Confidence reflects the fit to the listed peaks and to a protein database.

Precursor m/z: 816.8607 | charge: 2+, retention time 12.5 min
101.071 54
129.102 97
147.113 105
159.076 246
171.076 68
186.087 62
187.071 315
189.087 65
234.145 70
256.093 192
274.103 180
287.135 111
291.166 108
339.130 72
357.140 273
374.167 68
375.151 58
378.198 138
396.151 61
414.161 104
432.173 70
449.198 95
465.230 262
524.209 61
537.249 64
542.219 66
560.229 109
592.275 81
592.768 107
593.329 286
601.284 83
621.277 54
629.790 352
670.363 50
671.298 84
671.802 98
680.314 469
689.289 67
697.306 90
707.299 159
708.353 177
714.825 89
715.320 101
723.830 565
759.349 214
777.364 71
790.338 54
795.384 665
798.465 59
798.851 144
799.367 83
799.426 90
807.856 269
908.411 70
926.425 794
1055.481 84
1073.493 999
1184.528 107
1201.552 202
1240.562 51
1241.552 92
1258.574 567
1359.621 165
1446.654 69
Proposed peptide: DASTGQFMSDKSSGSK (99%)
PTMs: none | Molecular formula: C65H105N19O28S | Precursor error: -1.8 ppm | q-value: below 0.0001 | Protein match: Uncharacterized protein (CXT95_01455, A0A2N8IXS5) | Location: 46-61 | Protein's organism: Akkermansia muciniphila | Order not shown by the fragments: none
Fragment assignments:
* 1073.493 = y10
* 926.425 = y9
* 795.384 = y8
* 1258.574 = y12
* 723.830 = y14++
* 680.314 = y13++
* 629.790 = y12++
* 187.071 = b2
* 593.329 = y6
* 357.140 = b4-H2O
* 807.856 = precursor-H2O++
* 465.230 = y5
* 159.076 = a2
* 759.349 = y15++
* 1201.552 = y11
* 256.093 = b3-H2O
* 274.103 = b3
* 708.353 = y7
* 1359.621 = y13
* 707.299 = b7
* 378.198 = y4
* 287.135 = int TGQ
* 560.229 = b6
* 291.166 = y3
* 1184.528 = y11-NH3
* 592.768 = y11-NH3++
* 147.113 = y1
* 414.161 = b5-H2O
* 715.320 = y14-NH3++
* 671.802 = y13-NH3++
* 129.102 = y1-H2O
* 1241.552 = y12-NH3
* 714.825 = y14-H2O++
* 1055.481 = y10-H2O
* 601.284 = y11++
* 592.275 = y11-H2O++
* 234.145 = y2
* 908.411 = y9-H2O
* 432.173 = b5
* 1446.654 = y14
* 171.076 = int ST-H2O
* 374.167 = int STGQ
* 689.289 = b7-H2O
* 542.219 = b6-H2O
* 189.087 = int ST
* 537.249 = y10++
* 186.087 = int GQ
* 375.151 = b4
* 621.277 = y12-NH3++
* 101.071 = immonium Q
* 1240.562 = y12-H2O

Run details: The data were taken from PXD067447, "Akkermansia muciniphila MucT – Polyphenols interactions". Sample from Akkermansia muciniphila ATCC BAA-835. The sample: strain: MucT (ATCC BAA-835); material: cells; medium: basal medium; treatment: vehicle control; time: 21 h. The protease here was trypsin. The fragmentation method was HCD, and the measurements were made on Orbitrap Exploris 480.